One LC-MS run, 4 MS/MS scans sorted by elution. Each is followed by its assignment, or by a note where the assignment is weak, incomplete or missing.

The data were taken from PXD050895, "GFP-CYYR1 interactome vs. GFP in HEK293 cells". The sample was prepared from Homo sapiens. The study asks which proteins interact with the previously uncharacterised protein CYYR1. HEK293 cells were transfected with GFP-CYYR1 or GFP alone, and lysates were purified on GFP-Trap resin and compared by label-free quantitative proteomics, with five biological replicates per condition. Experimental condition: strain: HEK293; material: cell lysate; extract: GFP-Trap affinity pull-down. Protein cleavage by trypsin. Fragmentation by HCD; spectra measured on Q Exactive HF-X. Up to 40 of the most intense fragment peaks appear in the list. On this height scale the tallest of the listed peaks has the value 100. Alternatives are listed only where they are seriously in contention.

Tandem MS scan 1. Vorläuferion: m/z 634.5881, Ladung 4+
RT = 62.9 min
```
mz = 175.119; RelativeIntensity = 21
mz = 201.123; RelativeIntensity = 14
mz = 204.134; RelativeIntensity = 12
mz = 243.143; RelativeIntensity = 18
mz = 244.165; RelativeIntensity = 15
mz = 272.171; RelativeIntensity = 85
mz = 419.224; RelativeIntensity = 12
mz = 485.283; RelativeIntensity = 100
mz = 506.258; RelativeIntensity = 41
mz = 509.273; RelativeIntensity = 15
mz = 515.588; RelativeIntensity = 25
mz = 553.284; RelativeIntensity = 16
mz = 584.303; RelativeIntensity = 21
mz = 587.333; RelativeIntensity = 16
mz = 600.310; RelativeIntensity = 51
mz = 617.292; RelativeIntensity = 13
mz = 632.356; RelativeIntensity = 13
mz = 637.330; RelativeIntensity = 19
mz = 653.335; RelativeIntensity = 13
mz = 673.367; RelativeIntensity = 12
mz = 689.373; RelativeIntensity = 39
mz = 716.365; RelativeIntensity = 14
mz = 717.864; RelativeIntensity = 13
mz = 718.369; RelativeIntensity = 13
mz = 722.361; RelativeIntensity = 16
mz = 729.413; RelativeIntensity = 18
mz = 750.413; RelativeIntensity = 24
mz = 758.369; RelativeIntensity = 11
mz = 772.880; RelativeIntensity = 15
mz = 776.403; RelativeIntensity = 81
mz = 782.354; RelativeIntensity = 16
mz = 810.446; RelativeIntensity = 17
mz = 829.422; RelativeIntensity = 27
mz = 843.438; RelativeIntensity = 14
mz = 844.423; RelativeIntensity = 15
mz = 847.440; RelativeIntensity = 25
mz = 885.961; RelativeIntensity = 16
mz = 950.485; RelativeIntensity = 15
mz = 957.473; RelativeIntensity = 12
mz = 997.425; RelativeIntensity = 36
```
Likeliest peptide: NRETVPIKDNFELEVLQAQYK with an M+1 precursor (confidence 0.90)
Molecular formula: C113H180N30O36
Calculated mass: 2533.3177 Da
Protein's organism: Homo sapiens
Neutral mass: 2534.323 Da (M+1 peak)
Identified fragments:
```
mz = 175.119; RelativeIntensity = 21; assignment = ?
mz = 201.123; RelativeIntensity = 14; assignment = ?
mz = 204.134; RelativeIntensity = 12; assignment = ?
mz = 243.143; RelativeIntensity = 18; assignment = ?
mz = 244.165; RelativeIntensity = 15; assignment = ?
mz = 272.171; RelativeIntensity = 85; assignment = ?
mz = 419.224; RelativeIntensity = 12; assignment = ?
mz = 485.283; RelativeIntensity = 100; assignment = ?
mz = 506.258; RelativeIntensity = 41; assignment = ?
mz = 509.273; RelativeIntensity = 15; assignment = y4
mz = 515.588; RelativeIntensity = 25; assignment = ?
mz = 553.284; RelativeIntensity = 16; assignment = ?
mz = 584.303; RelativeIntensity = 21; assignment = b10(2+)
mz = 587.333; RelativeIntensity = 16; assignment = ?
mz = 600.310; RelativeIntensity = 51; assignment = b5
mz = 617.292; RelativeIntensity = 13; assignment = ?
mz = 632.356; RelativeIntensity = 13; assignment = ?
mz = 637.330; RelativeIntensity = 19; assignment = y5
mz = 653.335; RelativeIntensity = 13; assignment = ?
mz = 673.367; RelativeIntensity = 12; assignment = ?
mz = 689.373; RelativeIntensity = 39; assignment = ?
mz = 716.365; RelativeIntensity = 14; assignment = ?
mz = 717.864; RelativeIntensity = 13; assignment = ?
mz = 718.369; RelativeIntensity = 13; assignment = ?
mz = 722.361; RelativeIntensity = 16; assignment = b12(2+)
mz = 729.413; RelativeIntensity = 18; assignment = ?
mz = 750.413; RelativeIntensity = 24; assignment = y6
mz = 758.369; RelativeIntensity = 11; assignment = ?
mz = 772.880; RelativeIntensity = 15; assignment = ?
mz = 776.403; RelativeIntensity = 81; assignment = ?
mz = 782.354; RelativeIntensity = 16; assignment = ?
mz = 810.446; RelativeIntensity = 17; assignment = b7
mz = 829.422; RelativeIntensity = 27; assignment = ?
mz = 843.438; RelativeIntensity = 14; assignment = b14(2+)
mz = 844.423; RelativeIntensity = 15; assignment = ?
mz = 847.440; RelativeIntensity = 25; assignment = ?
mz = 885.961; RelativeIntensity = 16; assignment = ?
mz = 950.485; RelativeIntensity = 15; assignment = ?
mz = 957.473; RelativeIntensity = 12; assignment = ?
mz = 997.425; RelativeIntensity = 36; assignment = ?
```

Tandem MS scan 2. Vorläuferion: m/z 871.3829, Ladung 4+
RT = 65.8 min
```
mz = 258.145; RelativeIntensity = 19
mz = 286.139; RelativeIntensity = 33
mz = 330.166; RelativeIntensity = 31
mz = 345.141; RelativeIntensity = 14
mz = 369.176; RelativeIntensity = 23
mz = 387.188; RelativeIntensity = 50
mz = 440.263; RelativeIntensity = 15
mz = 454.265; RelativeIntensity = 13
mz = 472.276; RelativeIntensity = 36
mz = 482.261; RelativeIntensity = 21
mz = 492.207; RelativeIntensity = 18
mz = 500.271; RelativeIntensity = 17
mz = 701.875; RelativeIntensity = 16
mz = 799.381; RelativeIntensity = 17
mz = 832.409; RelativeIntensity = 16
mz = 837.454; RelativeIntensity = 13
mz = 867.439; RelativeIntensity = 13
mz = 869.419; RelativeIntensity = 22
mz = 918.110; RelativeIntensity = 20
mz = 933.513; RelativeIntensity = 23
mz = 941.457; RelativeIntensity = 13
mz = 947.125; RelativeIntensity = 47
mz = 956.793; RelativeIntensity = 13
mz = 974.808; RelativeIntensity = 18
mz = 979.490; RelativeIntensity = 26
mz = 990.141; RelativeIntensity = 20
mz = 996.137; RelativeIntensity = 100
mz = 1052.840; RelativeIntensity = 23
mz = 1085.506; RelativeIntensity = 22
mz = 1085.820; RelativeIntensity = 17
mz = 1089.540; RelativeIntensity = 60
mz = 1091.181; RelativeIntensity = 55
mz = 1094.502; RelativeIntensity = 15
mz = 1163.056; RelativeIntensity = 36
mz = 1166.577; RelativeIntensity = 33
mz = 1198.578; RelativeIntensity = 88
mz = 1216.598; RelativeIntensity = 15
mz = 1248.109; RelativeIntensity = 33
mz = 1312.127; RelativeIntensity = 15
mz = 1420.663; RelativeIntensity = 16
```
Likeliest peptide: DSQDAS[Phospho]AEQSDHDDEVASLASASGGFGTKVPAPR (confidence 0.15); else DS[Phospho]QDASAEQSDHDDEVASLASASGGFGTKVPAPR (confidence 0.15); else DSQDASAEQS[Phospho]DHDDEVASLASASGGFGTKVPAPR (confidence 0.10); else other (confidence 0.60)
Neutral mass: 3481.502 Da
Identified fragments (first sequence):
```
mz = 258.145; RelativeIntensity = 19; assignment = ?
mz = 286.139; RelativeIntensity = 33; assignment = ?
mz = 330.166; RelativeIntensity = 31; assignment = ?
mz = 345.141; RelativeIntensity = 14; assignment = ?
mz = 369.176; RelativeIntensity = 23; assignment = ?
mz = 387.188; RelativeIntensity = 50; assignment = ?
mz = 440.263; RelativeIntensity = 15; assignment = y4
mz = 454.265; RelativeIntensity = 13; assignment = ?
mz = 472.276; RelativeIntensity = 36; assignment = ?
mz = 482.261; RelativeIntensity = 21; assignment = ?
mz = 492.207; RelativeIntensity = 18; assignment = ?
mz = 500.271; RelativeIntensity = 17; assignment = ?
mz = 701.875; RelativeIntensity = 16; assignment = y15(2+)
mz = 799.381; RelativeIntensity = 17; assignment = ?
mz = 832.409; RelativeIntensity = 16; assignment = ?
mz = 837.454; RelativeIntensity = 13; assignment = y18(2+)
mz = 867.439; RelativeIntensity = 13; assignment = ?
mz = 869.419; RelativeIntensity = 22; assignment = ?
mz = 918.110; RelativeIntensity = 20; assignment = ?
mz = 933.513; RelativeIntensity = 23; assignment = ?
mz = 941.457; RelativeIntensity = 13; assignment = ?
mz = 947.125; RelativeIntensity = 47; assignment = ?
mz = 956.793; RelativeIntensity = 13; assignment = ?
mz = 974.808; RelativeIntensity = 18; assignment = ?
mz = 979.490; RelativeIntensity = 26; assignment = ?
mz = 990.141; RelativeIntensity = 20; assignment = ?
mz = 996.137; RelativeIntensity = 100; assignment = ?
mz = 1052.840; RelativeIntensity = 23; assignment = ?
mz = 1085.506; RelativeIntensity = 22; assignment = ?
mz = 1085.820; RelativeIntensity = 17; assignment = ?
mz = 1089.540; RelativeIntensity = 60; assignment = ?
mz = 1091.181; RelativeIntensity = 55; assignment = ?
mz = 1094.502; RelativeIntensity = 15; assignment = ?
mz = 1163.056; RelativeIntensity = 36; assignment = ?
mz = 1166.577; RelativeIntensity = 33; assignment = ?
mz = 1198.578; RelativeIntensity = 88; assignment = ?
mz = 1216.598; RelativeIntensity = 15; assignment = ?
mz = 1248.109; RelativeIntensity = 33; assignment = ?
mz = 1312.127; RelativeIntensity = 15; assignment = ?
mz = 1420.663; RelativeIntensity = 16; assignment = ?
```

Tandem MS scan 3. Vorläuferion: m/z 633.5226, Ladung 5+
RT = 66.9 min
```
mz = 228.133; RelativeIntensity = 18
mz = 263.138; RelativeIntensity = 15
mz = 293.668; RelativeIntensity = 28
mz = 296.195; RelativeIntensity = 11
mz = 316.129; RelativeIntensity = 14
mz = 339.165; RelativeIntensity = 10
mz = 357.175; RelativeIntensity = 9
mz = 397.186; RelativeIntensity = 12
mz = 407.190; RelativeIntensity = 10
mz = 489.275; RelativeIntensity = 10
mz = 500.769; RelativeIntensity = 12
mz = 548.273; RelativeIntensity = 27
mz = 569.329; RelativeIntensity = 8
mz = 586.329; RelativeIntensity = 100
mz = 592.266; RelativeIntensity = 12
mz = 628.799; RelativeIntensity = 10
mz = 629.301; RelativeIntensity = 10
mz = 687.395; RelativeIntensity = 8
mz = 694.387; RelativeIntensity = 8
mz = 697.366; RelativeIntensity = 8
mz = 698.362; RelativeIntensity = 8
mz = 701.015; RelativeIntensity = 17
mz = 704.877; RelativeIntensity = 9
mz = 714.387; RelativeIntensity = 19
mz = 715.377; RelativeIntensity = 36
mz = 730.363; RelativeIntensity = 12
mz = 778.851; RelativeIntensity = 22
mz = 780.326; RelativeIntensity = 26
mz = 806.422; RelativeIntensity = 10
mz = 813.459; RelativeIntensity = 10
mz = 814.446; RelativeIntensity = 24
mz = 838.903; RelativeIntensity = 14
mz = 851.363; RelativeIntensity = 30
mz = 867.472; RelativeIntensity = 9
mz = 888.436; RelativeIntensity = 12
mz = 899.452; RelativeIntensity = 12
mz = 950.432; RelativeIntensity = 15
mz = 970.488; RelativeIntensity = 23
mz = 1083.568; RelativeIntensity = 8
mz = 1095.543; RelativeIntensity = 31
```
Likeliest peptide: MKETAHSVLGSDANDVVITVPFDFGEKQK with an M+1 precursor (confidence 0.60); else other (confidence 0.40)
Neutral mass: 3162.577 Da (M+1 peak)
Identified fragments:
```
mz = 228.133; RelativeIntensity = 18; assignment = ?
mz = 263.138; RelativeIntensity = 15; assignment = ?
mz = 293.668; RelativeIntensity = 28; assignment = ?
mz = 296.195; RelativeIntensity = 11; assignment = ?
mz = 316.129; RelativeIntensity = 14; assignment = ?
mz = 339.165; RelativeIntensity = 10; assignment = ?
mz = 357.175; RelativeIntensity = 9; assignment = ?
mz = 397.186; RelativeIntensity = 12; assignment = ?
mz = 407.190; RelativeIntensity = 10; assignment = ?
mz = 489.275; RelativeIntensity = 10; assignment = ?
mz = 500.769; RelativeIntensity = 12; assignment = ?
mz = 548.273; RelativeIntensity = 27; assignment = y9(2+)
mz = 569.329; RelativeIntensity = 8; assignment = ?
mz = 586.329; RelativeIntensity = 100; assignment = ?
mz = 592.266; RelativeIntensity = 12; assignment = ?
mz = 628.799; RelativeIntensity = 10; assignment = b12(2+)
mz = 629.301; RelativeIntensity = 10; assignment = b12(2+) 13C
mz = 687.395; RelativeIntensity = 8; assignment = ?
mz = 694.387; RelativeIntensity = 8; assignment = ?
mz = 697.366; RelativeIntensity = 8; assignment = ?
mz = 698.362; RelativeIntensity = 8; assignment = ?
mz = 701.015; RelativeIntensity = 17; assignment = ?
mz = 704.877; RelativeIntensity = 9; assignment = y12(2+)
mz = 714.387; RelativeIntensity = 19; assignment = ?
mz = 715.377; RelativeIntensity = 36; assignment = ?
mz = 730.363; RelativeIntensity = 12; assignment = ?
mz = 778.851; RelativeIntensity = 22; assignment = b15(2+)
mz = 780.326; RelativeIntensity = 26; assignment = ?
mz = 806.422; RelativeIntensity = 10; assignment = ?
mz = 813.459; RelativeIntensity = 10; assignment = ?
mz = 814.446; RelativeIntensity = 24; assignment = ?
mz = 838.903; RelativeIntensity = 14; assignment = ?
mz = 851.363; RelativeIntensity = 30; assignment = ?
mz = 867.472; RelativeIntensity = 9; assignment = ?
mz = 888.436; RelativeIntensity = 12; assignment = ?
mz = 899.452; RelativeIntensity = 12; assignment = ?
mz = 950.432; RelativeIntensity = 15; assignment = ?
mz = 970.488; RelativeIntensity = 23; assignment = ?
mz = 1083.568; RelativeIntensity = 8; assignment = ?
mz = 1095.543; RelativeIntensity = 31; assignment = y9
```

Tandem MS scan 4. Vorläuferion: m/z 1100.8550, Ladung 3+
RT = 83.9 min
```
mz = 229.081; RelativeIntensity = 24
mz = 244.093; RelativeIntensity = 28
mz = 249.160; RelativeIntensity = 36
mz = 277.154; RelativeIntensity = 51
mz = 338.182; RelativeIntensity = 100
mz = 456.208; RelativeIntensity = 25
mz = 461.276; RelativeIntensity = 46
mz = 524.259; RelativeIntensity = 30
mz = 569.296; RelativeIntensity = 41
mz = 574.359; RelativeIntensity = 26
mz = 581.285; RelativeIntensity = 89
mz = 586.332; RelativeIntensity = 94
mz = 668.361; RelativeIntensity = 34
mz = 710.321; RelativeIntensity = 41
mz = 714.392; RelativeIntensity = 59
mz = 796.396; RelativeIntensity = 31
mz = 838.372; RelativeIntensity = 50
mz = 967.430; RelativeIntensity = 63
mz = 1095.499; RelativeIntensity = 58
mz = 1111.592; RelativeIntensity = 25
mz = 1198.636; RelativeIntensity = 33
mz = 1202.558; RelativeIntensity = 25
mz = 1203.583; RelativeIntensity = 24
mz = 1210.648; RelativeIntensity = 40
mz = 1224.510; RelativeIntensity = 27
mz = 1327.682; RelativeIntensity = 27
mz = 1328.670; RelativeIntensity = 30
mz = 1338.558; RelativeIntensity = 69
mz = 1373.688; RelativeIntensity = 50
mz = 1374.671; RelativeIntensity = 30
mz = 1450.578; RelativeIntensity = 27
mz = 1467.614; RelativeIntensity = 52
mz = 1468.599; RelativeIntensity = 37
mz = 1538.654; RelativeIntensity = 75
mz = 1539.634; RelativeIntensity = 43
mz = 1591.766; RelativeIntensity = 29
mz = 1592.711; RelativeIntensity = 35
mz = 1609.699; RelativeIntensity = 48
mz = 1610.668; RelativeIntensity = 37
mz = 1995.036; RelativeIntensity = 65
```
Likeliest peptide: YLIALYTKDEYFAVAAENEQEQEGWYR with an M+1 precursor (confidence 0.99)
Molecular formula: C152H215N35O48
Calculated mass: 3298.5459 Da
Protein's organism: Homo sapiens
Neutral mass: 3299.543 Da (M+1 peak)
Identified fragments:
```
mz = 229.081; RelativeIntensity = 24; assignment = ?
mz = 244.093; RelativeIntensity = 28; assignment = internal EN
mz = 249.160; RelativeIntensity = 36; assignment = a2
mz = 277.154; RelativeIntensity = 51; assignment = b2
mz = 338.182; RelativeIntensity = 100; assignment = y2
mz = 456.208; RelativeIntensity = 25; assignment = ?
mz = 461.276; RelativeIntensity = 46; assignment = b4
mz = 524.259; RelativeIntensity = 30; assignment = y3
mz = 569.296; RelativeIntensity = 41; assignment = ?
mz = 574.359; RelativeIntensity = 26; assignment = b5
mz = 581.285; RelativeIntensity = 89; assignment = y4
mz = 586.332; RelativeIntensity = 94; assignment = ?
mz = 668.361; RelativeIntensity = 34; assignment = ?
mz = 710.321; RelativeIntensity = 41; assignment = y5
mz = 714.392; RelativeIntensity = 59; assignment = ?
mz = 796.396; RelativeIntensity = 31; assignment = b13(2+)
mz = 838.372; RelativeIntensity = 50; assignment = y6
mz = 967.430; RelativeIntensity = 63; assignment = y7
mz = 1095.499; RelativeIntensity = 58; assignment = y8
mz = 1111.592; RelativeIntensity = 25; assignment = ?
mz = 1198.636; RelativeIntensity = 33; assignment = ?
mz = 1202.558; RelativeIntensity = 25; assignment = ?
mz = 1203.583; RelativeIntensity = 24; assignment = ?
mz = 1210.648; RelativeIntensity = 40; assignment = b10
mz = 1224.510; RelativeIntensity = 27; assignment = y9
mz = 1327.682; RelativeIntensity = 27; assignment = ?
mz = 1328.670; RelativeIntensity = 30; assignment = ?
mz = 1338.558; RelativeIntensity = 69; assignment = y10
mz = 1373.688; RelativeIntensity = 50; assignment = b11
mz = 1374.671; RelativeIntensity = 30; assignment = ?
mz = 1450.578; RelativeIntensity = 27; assignment = y11-17
mz = 1467.614; RelativeIntensity = 52; assignment = y11
mz = 1468.599; RelativeIntensity = 37; assignment = ?
mz = 1538.654; RelativeIntensity = 75; assignment = y12
mz = 1539.634; RelativeIntensity = 43; assignment = ?
mz = 1591.766; RelativeIntensity = 29; assignment = ?
mz = 1592.711; RelativeIntensity = 35; assignment = ?
mz = 1609.699; RelativeIntensity = 48; assignment = y13
mz = 1610.668; RelativeIntensity = 37; assignment = ?
mz = 1995.036; RelativeIntensity = 65; assignment = ?
```